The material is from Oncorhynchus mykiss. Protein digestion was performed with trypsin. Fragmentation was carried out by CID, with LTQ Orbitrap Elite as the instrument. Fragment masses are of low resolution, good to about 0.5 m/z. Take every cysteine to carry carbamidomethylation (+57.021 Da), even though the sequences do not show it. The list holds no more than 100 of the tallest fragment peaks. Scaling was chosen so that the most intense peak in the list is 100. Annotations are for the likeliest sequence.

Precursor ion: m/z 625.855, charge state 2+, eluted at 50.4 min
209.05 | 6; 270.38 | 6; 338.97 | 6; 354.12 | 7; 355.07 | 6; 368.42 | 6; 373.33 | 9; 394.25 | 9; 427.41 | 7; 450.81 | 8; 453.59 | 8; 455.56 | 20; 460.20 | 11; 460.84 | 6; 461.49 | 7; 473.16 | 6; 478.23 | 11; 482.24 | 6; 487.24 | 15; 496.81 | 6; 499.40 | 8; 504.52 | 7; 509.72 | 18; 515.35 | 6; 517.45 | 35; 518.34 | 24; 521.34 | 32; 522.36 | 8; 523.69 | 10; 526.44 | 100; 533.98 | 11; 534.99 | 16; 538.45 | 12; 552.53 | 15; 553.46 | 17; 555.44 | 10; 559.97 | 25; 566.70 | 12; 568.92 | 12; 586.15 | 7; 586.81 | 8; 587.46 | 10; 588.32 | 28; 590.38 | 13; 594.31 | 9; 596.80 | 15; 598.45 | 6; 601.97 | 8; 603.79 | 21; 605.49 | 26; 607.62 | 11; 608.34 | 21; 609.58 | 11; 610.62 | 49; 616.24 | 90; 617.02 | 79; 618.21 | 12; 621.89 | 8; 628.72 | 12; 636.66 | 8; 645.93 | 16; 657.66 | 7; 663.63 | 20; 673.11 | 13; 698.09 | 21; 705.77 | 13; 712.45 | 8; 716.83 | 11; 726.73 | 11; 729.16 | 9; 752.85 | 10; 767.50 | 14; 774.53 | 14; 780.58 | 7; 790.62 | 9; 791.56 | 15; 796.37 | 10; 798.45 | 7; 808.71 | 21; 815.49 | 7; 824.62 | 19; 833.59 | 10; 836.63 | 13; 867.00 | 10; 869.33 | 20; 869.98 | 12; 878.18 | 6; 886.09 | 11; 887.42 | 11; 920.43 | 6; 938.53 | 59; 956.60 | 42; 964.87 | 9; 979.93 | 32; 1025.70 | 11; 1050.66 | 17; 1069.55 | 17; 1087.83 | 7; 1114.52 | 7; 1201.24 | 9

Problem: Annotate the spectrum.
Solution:
791.56	y7
979.93	y9
1050.66	y10
373.33	b4
460.20	b5
588.32	b6
798.45	b8
956.60	b10
1069.55	b11
774.53	y7-NH3
780.58	b8-H2O
938.53	b10-H2O

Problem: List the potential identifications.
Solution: SLATSKPLASIY, probability 99%

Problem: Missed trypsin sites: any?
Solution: Missed cleavages: none.